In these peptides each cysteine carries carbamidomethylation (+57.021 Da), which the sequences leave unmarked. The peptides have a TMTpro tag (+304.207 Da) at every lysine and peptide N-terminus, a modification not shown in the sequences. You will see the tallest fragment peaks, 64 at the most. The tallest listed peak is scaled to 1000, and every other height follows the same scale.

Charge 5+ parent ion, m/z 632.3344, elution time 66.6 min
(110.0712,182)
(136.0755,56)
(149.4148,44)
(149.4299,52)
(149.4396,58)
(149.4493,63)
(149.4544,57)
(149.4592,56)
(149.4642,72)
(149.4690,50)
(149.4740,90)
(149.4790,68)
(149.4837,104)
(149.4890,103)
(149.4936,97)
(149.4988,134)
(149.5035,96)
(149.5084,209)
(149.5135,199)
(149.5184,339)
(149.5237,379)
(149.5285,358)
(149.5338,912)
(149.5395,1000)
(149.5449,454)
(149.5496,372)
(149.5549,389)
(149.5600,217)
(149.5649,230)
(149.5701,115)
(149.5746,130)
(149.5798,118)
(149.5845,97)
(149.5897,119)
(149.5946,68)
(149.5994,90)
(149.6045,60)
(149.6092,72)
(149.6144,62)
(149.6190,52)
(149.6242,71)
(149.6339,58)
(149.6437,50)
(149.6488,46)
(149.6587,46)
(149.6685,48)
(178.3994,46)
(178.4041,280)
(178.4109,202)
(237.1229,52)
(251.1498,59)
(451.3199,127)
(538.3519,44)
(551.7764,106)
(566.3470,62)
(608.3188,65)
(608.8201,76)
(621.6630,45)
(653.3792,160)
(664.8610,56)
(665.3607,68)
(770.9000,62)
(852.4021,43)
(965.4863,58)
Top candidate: CINCIHLLPDLHALEHTYSDK, probability 0.90
Mods: only the fixed ones | Elemental formula: C127[13C]14H223N33[15N]4O40S2 | Bond coverage: 9 of 20 | Taxon: Homo sapiens | Measured neutral mass: 3156.636 Da | Termini: one end was not made by the enzyme | Stretches of unproven order: C1-C4, P9-D10, L11-Y18
Interpreted peaks:
(110.0712,182) <Imm-H>
(136.0755,56) <Imm-Y>
(149.4148,44) <unassigned>
(149.4299,52) <unassigned>
(149.4396,58) <unassigned>
(149.4493,63) <unassigned>
(149.4544,57) <unassigned>
(149.4592,56) <unassigned>
(149.4642,72) <unassigned>
(149.4690,50) <unassigned>
(149.4740,90) <unassigned>
(149.4790,68) <unassigned>
(149.4837,104) <unassigned>
(149.4890,103) <unassigned>
(149.4936,97) <unassigned>
(149.4988,134) <unassigned>
(149.5035,96) <unassigned>
(149.5084,209) <unassigned>
(149.5135,199) <unassigned>
(149.5184,339) <unassigned>
(149.5237,379) <unassigned>
(149.5285,358) <unassigned>
(149.5338,912) <unassigned>
(149.5395,1000) <unassigned>
(149.5449,454) <unassigned>
(149.5496,372) <unassigned>
(149.5549,389) <unassigned>
(149.5600,217) <unassigned>
(149.5649,230) <unassigned>
(149.5701,115) <unassigned>
(149.5746,130) <unassigned>
(149.5798,118) <unassigned>
(149.5845,97) <unassigned>
(149.5897,119) <unassigned>
(149.5946,68) <unassigned>
(149.5994,90) <unassigned>
(149.6045,60) <unassigned>
(149.6092,72) <unassigned>
(149.6144,62) <unassigned>
(149.6190,52) <unassigned>
(149.6242,71) <unassigned>
(149.6339,58) <unassigned>
(149.6437,50) <unassigned>
(149.6488,46) <unassigned>
(149.6587,46) <unassigned>
(149.6685,48) <unassigned>
(178.3994,46) <unassigned>
(178.4041,280) <unassigned>
(178.4109,202) <unassigned>
(237.1229,52) <unassigned>
(251.1498,59) <unassigned>
(451.3199,127) <y(1)>
(538.3519,44) <unassigned>
(551.7764,106) <b(6)++>
(566.3470,62) <y(2)>
(608.3188,65) <b(7)++>
(608.8201,76) <b(7)++ M+1>
(621.6630,45) <unassigned>
(653.3792,160) <y(3)>
(664.8610,56) <b(8)++>
(665.3607,68) <b(8)++ M+1>
(770.9000,62) <b(10)++>
(852.4021,43) <b(4)>
(965.4863,58) <b(5)>

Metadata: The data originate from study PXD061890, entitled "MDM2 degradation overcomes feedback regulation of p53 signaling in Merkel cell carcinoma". The origin of the sample is Homo sapiens. The protease used was trypsin. Fragmentation was carried out by HCD, with Orbitrap Fusion Lumos as the instrument.